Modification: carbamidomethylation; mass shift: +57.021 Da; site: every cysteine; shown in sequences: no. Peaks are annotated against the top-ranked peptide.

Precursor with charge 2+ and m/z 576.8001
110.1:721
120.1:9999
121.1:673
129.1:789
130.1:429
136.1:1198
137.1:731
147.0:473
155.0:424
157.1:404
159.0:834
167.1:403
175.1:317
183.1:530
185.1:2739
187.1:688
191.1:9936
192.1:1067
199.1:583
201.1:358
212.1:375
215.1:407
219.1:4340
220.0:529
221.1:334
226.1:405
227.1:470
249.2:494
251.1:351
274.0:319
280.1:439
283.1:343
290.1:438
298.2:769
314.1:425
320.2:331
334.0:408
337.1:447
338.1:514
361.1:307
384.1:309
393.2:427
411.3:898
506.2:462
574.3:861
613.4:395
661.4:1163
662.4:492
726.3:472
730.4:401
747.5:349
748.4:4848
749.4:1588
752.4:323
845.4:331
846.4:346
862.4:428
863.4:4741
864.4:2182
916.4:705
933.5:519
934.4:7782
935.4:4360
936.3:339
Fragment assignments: immonium F 120.1, immonium Y 136.1, y1-H2O+ 167.1, y1+ 185.1, a2+ 191.1, b2-H2O+ 201.1, b2+ 219.1, b3+ 290.1, y2+ 298.2, y3+ 411.3, y4+ 574.3, y5+ 661.4, y5+ isotope 662.4, y6-H2O+ 730.4, y6+ 748.4, y6+ isotope 749.4, y7-H2O+ 845.4, y7-NH3+ 846.4, y7+ 863.4, y7+ isotope 864.4, y8-H2O+ 916.4, y8+ 934.4, y8+ isotope 935.4
Call: AFADSSYLLR[+10.0083] 0.99
PTMs: a heavy SILAC label on R10
Precursor mass error: +0.5 ppm
Intensity explained: 76%
Bonds covered: 8 of 9
Source protein: Zinc finger protein 768 (ZNF768, Q9H5H4)
Protein positions: 325-334

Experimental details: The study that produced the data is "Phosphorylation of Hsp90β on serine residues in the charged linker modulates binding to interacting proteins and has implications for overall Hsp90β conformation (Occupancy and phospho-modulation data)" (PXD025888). Source species: Homo sapiens. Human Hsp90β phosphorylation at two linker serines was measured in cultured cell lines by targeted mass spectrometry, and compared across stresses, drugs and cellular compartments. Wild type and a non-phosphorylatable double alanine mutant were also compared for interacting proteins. Spectrometer: Orbitrap Fusion. Fragment m/z values are accurate only to about 0.5.